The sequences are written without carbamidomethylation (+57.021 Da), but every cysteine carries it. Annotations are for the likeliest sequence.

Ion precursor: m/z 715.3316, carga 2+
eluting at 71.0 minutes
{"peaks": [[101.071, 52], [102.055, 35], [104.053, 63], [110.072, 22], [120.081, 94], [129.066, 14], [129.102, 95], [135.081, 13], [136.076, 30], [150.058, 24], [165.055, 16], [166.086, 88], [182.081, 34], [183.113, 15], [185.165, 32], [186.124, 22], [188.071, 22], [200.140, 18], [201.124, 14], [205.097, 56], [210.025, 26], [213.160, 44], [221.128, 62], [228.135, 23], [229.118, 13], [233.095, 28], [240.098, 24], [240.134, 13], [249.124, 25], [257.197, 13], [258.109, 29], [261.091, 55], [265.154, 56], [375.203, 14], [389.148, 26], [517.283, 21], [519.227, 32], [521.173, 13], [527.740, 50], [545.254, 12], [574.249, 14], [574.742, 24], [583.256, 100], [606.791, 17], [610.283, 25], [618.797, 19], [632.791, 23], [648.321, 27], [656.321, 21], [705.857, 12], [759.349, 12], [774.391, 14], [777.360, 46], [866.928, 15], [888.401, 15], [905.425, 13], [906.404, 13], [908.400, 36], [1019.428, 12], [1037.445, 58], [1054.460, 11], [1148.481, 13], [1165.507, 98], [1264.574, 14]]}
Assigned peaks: [(583.256, "b9++"), (1165.507, "b9+"), (120.081, "F immonium"), (166.086, "y1+"), (104.053, "M immonium"), (1037.445, "b8+"), (265.154, "y2+"), (261.091, "int(ME)"), (101.071, "Q immonium"), (777.360, "b6+"), (908.400, "b7+"), (102.055, "E immonium"), (519.227, "b8++"), (258.109, "int(EQ)"), (233.095, "int(ME-CO)"), (648.321, "b5+"), (389.148, "int(MEQ)"), (240.098, "int(EQ-H2O)"), (574.742, "b9-NH3++"), (228.135, "int(QV)"), (632.791, "b10++"), (517.283, "b4+"), (200.140, "int(QV-CO)"), (574.249, "b9-H2O++"), (1264.574, "b10+"), (375.203, "y3-H2O+"), (257.197, "b2+"), (1148.481, "b9-NH3+"), (521.173, "int(MEME)"), (1019.428, "b8-H2O+"), (759.349, "b6-H2O+")]
Candidate: KKMEMEMEQVF
Est. probability: 0.99
Modified residues: none
Calculated mass: 1428.6451 Da
Precursor error: +2.5 ppm
Intensity explained: 58%
Protein match: Septin-7 (SEPTIN7, Q16181)
Location: 351-361
Taxon: Homo sapiens
Measured neutral mass: 1428.649 Da
Specificity: one end was not made by the enzyme

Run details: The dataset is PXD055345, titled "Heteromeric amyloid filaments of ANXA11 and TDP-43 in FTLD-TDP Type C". Organism(s): Homo sapiens. Protein digestion was performed with chymotrypsin. For these measurements the instrument was Q Exactive Plus and fragmentation was done by HCD.